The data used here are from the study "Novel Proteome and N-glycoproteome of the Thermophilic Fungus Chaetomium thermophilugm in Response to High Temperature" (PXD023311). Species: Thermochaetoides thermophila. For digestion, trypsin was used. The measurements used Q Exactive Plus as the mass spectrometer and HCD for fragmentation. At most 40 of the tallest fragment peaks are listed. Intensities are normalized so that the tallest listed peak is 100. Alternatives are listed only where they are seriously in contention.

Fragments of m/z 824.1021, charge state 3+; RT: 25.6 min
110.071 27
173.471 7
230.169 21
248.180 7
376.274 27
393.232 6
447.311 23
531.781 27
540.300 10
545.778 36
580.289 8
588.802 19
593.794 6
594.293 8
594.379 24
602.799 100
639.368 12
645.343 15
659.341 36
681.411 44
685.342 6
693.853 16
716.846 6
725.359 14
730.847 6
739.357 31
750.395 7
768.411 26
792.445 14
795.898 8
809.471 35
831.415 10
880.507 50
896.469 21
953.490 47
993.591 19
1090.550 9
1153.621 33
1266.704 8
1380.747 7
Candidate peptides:
  [TMT6plex]-YFVEQGHNIC[Carbamidomethyl]LAQSFAK[TMT6plex] 99%
Modified residues: a TMT 6/10/11-plex tag on the N-terminus, carbamidomethylation on C10 and a TMT 6/10/11-plex tag on K17; Theoretical neutral mass: 2469.2880 Da; Mass error: -1.4 ppm; Share of listed intensity explained: 85%; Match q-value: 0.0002; Source protein: Aspartate aminotransferase (CTHT_0000600, G0RYU4); Position in protein: 254-270; Organism: Chaetomium thermophilum; Neutral mass: 2469.284 Da
Fragment ions: 602.799 -> b8^2, 880.507 -> y6, 953.490 -> b6, 681.411 -> y4, 545.778 -> b7^2, 659.341 -> b9^2, 809.471 -> y5, 1153.621 -> y8, 739.357 -> b10^2, 110.071 -> imm(H), 376.274 -> y1, 768.411 -> b4, 594.379 -> y3, 447.311 -> y2, 230.169 -> intact tag, 896.469 -> b5, 993.591 -> y7, 792.445 -> y5-NH3, 639.368 -> b3, 831.415 -> b12^2, 540.300 -> b2, 1090.550 -> b7, 795.898 -> b11^2, 1266.704 -> y9, 594.293 -> b8-H2O^2 iso1, 750.395 -> b4-H2O, 1380.747 -> y10, 593.794 -> b8-H2O^2, 730.847 -> b10-NH3^2, 393.232 -> b1